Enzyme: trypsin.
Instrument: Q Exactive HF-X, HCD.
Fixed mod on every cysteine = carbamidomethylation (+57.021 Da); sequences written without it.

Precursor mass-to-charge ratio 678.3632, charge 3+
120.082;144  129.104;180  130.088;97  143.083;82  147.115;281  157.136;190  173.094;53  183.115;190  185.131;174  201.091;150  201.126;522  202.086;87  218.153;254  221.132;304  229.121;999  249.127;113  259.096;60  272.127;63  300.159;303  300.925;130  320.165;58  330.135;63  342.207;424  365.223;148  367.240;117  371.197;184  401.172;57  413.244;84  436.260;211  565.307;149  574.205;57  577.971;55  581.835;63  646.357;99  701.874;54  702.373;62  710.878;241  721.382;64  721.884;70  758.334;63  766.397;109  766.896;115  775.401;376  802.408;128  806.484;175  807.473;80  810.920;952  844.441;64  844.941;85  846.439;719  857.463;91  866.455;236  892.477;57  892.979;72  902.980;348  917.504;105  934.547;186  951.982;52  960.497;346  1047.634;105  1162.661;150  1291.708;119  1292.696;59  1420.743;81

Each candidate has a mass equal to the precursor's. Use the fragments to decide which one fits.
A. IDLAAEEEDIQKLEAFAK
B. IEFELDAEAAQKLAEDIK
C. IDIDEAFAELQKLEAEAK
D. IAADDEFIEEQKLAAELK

A. For the b and y ions, the match counts are 23 for A, 2 for B, 7 for C and 4 for D.

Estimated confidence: 99%
Annotated peaks:
229.121	b2
810.920	y14^2
846.439	y15^2
201.126	a2
342.207	b3
775.401	y13^2
902.980	y16^2
960.497	y17^2
300.159	int DLA
147.115	y1
218.153	y2
710.878	y12^2
436.260	y4
157.136	int LA-CO
183.115	y3^2
934.547	y8
371.197	int DLAA
129.104	y1-H2O
806.484	y7
185.131	int LA
1162.661	y10
201.091	int AE
565.307	y5
365.223	y3
120.082	imm F
802.408	y14-NH3^2
1291.708	y11
766.896	y13-H2O^2 M+1
766.397	y13-H2O^2
1047.634	y9
646.357	y11^2
130.088	y1-NH3
413.244	b4
143.083	int AA
1420.743	y12
581.835	y10^2
330.135	int AEE
272.127	int AAE
702.373	y12-H2O^2 M+1
259.096	int EE
401.172	int AAEE
701.874	y12-H2O^2
173.094	int AE-CO
951.982	y17-NH3^2